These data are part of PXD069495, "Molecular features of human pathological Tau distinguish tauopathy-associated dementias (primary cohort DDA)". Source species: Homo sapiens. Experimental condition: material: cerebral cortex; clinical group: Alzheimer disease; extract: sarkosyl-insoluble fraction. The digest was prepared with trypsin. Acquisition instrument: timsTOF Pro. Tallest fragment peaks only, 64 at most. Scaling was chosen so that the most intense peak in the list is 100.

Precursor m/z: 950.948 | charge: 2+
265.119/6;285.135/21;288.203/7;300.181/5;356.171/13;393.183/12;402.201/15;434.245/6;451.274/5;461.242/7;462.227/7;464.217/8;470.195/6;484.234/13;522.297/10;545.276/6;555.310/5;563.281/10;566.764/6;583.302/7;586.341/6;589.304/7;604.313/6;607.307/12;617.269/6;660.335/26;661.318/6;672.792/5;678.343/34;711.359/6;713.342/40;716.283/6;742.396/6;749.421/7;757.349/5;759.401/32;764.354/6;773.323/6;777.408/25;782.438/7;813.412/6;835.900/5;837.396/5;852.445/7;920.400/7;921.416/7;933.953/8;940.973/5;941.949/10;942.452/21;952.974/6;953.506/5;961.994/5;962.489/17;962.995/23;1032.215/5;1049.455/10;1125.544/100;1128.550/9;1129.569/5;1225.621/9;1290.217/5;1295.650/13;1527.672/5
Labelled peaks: 522.297 = y4 | 852.445 = y7 +TTQ | 285.135 = b2 +HF | 356.171 = b3 +A | 484.234 = b5 +GA | 583.302 = b6 +V | 757.349 = b7 +C[Propionamide] | 920.400 = b8 +Y | 1049.455 = b9 +E | 764.354 = y13-H2O++ | 617.269 = b11-H2O++ | 555.310 = a6 | 941.949 = parent-H2O++ | 942.452 = parent-NH3++
Putative peptide: HFAGAVC[Propionamide]YETTQFVEK - 0.99
Elemental formula: C86H125N21O26S
Calculated monoisotopic mass: 1899.8825 Da
Share of listed intensity explained: 20%
Protein: Unconventional myosin-VI (MYO6, Q9UM54)
Position in protein: 581-596
Precursor neutral mass: 1899.881 Da
Probably mixed in: TITYQAVPSEVPNEEPK, 2+, precursor 951.48. Ions: 607.307 = b5 | 678.343 = b6 | 1125.544 = y10 | 1295.650 = y12